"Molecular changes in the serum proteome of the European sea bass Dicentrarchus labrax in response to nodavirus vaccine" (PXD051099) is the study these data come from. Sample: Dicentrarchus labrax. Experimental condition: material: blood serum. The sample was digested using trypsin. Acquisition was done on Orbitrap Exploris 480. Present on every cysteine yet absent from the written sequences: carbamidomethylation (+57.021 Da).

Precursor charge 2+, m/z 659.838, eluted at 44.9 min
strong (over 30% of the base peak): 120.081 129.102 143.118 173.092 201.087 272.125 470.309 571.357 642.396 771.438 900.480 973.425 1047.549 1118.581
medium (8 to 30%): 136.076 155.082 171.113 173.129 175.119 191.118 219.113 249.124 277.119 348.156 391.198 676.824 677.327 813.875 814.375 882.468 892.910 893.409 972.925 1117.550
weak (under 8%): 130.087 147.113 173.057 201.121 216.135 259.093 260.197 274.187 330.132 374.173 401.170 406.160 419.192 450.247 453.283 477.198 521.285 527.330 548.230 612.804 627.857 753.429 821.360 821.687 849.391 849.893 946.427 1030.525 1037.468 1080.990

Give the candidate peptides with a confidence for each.
AEAFEEATPVVR
Estimated confidence: 99%
Not ruled out: none in contention

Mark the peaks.
120.08: Imm-F | 173.09: a2+ | 175.12: y1+ | 191.12: AF-CO internal | 201.09: b2+ | 219.11: AF internal | 249.12: FE-CO internal | 259.09: EE internal | 272.13: b3+ | 274.19: y2+ | 277.12: FE internal | 330.13: EEA internal | 348.16: EAF internal | 391.20: a4+ | 406.16: FEE internal | 419.19: b4+ | 453.28: y4-NH3+ | 470.31: y4+ | 477.20: EAFE internal | 571.36: y5+ | 642.40: y6+ | 753.43: y7-H2O+ | 771.44: y7+ | 882.47: y8-H2O+ | 900.48: y8+ | 1030.53: y9-NH3+ | 1047.55: y9+ | 1118.58: y10+

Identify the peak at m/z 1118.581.
The peak at m/z 1118.581 is y10+: the last 10 residues (AFEEATPVVR), charge 1+.

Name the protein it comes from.
Complement C3 (LOC127354389, A0A8C4HN87), residues 1221 to 1232.

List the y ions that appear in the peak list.
y1, y2, y4, y5, y6, y7, y8, y9 and y10.

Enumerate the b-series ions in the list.
b2, b3 and b4.